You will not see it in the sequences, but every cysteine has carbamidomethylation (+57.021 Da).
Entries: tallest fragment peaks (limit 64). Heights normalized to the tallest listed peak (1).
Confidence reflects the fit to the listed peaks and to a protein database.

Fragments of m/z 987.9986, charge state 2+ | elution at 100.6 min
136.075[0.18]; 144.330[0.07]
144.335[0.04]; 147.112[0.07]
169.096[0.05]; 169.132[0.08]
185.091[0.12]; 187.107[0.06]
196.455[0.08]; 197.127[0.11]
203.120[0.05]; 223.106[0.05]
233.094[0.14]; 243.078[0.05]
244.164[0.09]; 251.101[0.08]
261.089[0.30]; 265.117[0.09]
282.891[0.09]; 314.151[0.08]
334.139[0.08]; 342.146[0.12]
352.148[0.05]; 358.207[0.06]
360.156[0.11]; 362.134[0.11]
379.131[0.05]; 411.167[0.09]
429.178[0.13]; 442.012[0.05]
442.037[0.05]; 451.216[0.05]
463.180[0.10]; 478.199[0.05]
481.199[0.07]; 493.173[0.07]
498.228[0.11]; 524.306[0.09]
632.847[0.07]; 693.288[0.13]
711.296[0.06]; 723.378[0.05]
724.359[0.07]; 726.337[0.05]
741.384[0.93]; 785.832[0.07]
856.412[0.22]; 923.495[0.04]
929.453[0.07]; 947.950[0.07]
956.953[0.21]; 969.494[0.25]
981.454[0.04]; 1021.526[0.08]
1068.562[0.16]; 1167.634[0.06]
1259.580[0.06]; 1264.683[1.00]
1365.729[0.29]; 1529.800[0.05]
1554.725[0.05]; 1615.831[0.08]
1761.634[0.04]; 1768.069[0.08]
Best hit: EMVSYTPVVLDPNTANPK
ID confidence: 99%
Alternatives: none
Molecular formula: C87H139N21O29S
Share of listed intensity explained: 72%
Backbone bonds with an ion: 12 of 17
Source protein: Tripartite motif containing 35-13 (A0A671XWG1)
Location: 284-301
Precursor neutral mass: 1973.983 Da
Residues whose order the peaks leave open: E1-M2, S4-Y5, P12-A15
Ion assignments:
136.08 → Imm-Y
147.11 → y(1)
169.10 → internal VS-H2O
169.13 → internal PV-CO
187.11 → internal VS
197.13 → internal PV
223.11 → internal SY-CO
233.09 → a(2)
243.08 → b(2)-H2O
244.16 → y(2)
251.10 → internal SY
261.09 → b(2)
265.12 → internal YT
334.14 → internal SYT-H2O
342.15 → b(3)-H2O
352.15 → internal SYT
358.21 → y(3)
360.16 → b(3)
429.18 → b(4)-H2O
451.22 → internal VSYT
498.23 → internal PNTAN
524.31 → internal PVVLD
632.85 → y(12)^2
693.29 → b(6)-H2O
711.30 → b(6)
723.38 → y(7)-H2O
724.36 → y(7)-NH3
741.38 → y(7)
856.41 → y(8)
969.49 → y(9)
1068.56 → y(10)
1167.63 → y(11)
1264.68 → y(12)
1365.73 → y(13)
1615.83 → y(15)

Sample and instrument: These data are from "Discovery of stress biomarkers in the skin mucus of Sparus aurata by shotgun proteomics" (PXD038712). The biological material was derived from Sparus aurata. Skin mucus diluted, solubilised with DTT/EDTA buffer, cleaned up with a 2D clean-up kit, SP3 preparation, trypsin/LysC digestion; nanoLC C18 (50 cm) on Q Exactive, positive DDA top-10 HCD. Conditions of this sample: material: skin mucus; treatment: hypoxia. Protease: trypsin. MS used: Q Exactive.